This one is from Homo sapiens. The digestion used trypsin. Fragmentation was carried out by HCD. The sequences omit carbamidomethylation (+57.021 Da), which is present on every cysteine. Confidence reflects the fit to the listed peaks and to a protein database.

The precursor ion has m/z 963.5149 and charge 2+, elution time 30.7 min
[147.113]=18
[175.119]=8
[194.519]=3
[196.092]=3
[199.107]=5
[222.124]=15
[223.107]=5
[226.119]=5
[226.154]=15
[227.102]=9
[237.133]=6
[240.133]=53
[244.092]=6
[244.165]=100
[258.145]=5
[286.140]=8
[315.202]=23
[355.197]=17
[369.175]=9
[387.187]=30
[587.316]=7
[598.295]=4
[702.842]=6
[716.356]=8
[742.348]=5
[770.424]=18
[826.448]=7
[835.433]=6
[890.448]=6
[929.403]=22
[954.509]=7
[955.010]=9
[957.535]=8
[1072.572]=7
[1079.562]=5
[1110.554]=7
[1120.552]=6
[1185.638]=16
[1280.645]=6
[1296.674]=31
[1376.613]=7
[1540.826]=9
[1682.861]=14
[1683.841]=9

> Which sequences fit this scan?
EKEPEKLDKLENSAAPK - high

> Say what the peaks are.
147.113,y1
199.107,internal-EP-CO
226.154,y2-H2O
227.102,internal-EP
240.133,b2-H2O
244.092,internal-EN
244.165,y2
258.145,b2
315.202,y3
355.197,internal-KEP
369.175,b3-H2O
387.187,b3
587.316,y6
716.356,y7
770.424,y14++
954.509,precursor-H2O++
955.010,precursor-H2O++ 13C
957.535,y9
1072.572,y10
1079.562,b9-H2O
1185.638,y11
1682.861,b15

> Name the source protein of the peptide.
Splicing factor 3B subunit 2 (SF3B2, Q13435), residues 404 to 420.

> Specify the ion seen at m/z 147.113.
Ion y1 is the peak at m/z 147.113: the last residue (K), charge 1+.